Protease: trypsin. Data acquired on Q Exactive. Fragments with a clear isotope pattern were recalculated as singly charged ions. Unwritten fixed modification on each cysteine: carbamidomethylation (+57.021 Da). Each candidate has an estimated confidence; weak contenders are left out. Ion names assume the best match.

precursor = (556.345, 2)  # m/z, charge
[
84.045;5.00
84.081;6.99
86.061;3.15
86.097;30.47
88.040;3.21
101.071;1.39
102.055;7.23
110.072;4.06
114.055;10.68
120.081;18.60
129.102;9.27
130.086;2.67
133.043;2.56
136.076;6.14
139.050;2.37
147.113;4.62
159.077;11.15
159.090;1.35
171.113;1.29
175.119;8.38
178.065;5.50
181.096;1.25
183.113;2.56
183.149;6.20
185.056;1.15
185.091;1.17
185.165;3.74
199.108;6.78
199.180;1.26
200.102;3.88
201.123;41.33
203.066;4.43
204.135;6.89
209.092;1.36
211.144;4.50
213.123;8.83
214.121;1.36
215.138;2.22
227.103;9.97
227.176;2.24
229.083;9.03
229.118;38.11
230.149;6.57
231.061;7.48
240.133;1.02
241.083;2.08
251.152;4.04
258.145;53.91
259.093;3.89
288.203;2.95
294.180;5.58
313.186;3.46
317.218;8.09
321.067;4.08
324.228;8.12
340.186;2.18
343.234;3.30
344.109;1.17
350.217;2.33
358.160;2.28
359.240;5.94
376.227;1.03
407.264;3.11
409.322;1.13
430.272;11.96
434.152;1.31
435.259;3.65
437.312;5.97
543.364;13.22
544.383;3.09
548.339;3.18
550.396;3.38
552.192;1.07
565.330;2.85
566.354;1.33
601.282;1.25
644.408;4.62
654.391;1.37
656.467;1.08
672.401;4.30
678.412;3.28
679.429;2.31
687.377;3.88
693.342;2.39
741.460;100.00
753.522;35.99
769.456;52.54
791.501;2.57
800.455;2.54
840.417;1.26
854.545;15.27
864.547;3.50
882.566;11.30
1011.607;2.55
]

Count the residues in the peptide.
Length: 11 residues.

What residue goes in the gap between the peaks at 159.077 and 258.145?
Difference 99.068, in line with valine (V) (residue mass 99.068).

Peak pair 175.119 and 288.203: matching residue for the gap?
That is a gap of 113.084, so it matches leucine or isoleucine (L/I) (residue mass 113.084).

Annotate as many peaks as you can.
175.119 (y1), 288.203 (y2), 359.240 (y3), 430.272 (y4), 543.364 (y5), 644.408 (y6), 741.460 (y7), 854.545 (y8), 159.077 (b2), 258.145 (b3), 240.133 (b3-H2O), 230.149 (a3), 86.097 (L/I immonium)

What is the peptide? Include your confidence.
TGVLPTLAALR
Confidence in the match: 0.99
Alternatives: none

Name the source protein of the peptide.
Vitellogenin (NEMVEDRAFT_v1g205229, A7S177), residues 1081 to 1091.

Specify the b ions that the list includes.
b2 and b3.